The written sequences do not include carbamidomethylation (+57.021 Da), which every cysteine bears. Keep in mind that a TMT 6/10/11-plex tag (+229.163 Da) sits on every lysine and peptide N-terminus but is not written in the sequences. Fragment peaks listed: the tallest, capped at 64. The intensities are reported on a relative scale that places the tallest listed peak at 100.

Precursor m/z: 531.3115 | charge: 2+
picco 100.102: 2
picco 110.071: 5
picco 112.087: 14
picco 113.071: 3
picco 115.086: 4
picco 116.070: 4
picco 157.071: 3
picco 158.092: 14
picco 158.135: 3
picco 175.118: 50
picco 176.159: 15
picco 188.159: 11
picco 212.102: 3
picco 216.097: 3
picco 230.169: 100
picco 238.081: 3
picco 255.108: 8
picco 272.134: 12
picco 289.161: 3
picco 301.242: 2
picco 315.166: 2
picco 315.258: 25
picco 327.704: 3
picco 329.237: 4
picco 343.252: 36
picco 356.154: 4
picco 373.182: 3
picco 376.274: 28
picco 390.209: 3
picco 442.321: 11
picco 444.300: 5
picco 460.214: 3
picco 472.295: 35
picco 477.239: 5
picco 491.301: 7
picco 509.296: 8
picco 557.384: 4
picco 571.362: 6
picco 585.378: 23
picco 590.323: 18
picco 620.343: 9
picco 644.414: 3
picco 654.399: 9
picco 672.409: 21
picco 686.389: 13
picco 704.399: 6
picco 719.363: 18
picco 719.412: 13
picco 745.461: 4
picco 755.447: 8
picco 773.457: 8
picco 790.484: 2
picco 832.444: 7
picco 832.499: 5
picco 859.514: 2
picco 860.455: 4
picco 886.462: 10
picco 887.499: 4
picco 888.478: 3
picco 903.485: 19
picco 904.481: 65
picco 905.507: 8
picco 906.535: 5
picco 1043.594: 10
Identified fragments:
ion	m/z
y(1)	175.118
y(2)	289.161
y(3)	390.209
y(4)	477.239
y(5)	590.323
y(6)	719.363
b(1)	343.252
b(2)	472.295
b(3)	585.378
b(4)	672.409
b(5)	773.457
b(6)	887.499
y(1)-NH3	158.092
y(2)-NH3	272.134
y(3)-NH3	373.182
y(4)-NH3	460.214
b(4)-H2O	654.399
b(5)-H2O	755.447
a(1)	315.258
a(2)	444.300
a(3)	557.384
a(4)	644.414
a(5)	745.461
int. TN	216.097
imm(R-NH3)	112.087
intact tag	230.169
Peptide call: IELSTNR
Match confidence: secure, 99%
Elemental formula: C42[13C]4H81N12[15N]O15
Error: +0.5 ppm
Intensity explained: 57%
Residues the ladder does not order: none

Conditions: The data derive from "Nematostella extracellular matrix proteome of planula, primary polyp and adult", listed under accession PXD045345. This sample is of Nematostella vectensis origin. Conditions of this sample: material: decellularized mesoglea (extracellular matrix). The enzyme used for digestion was trypsin. Instrument: Q Exactive.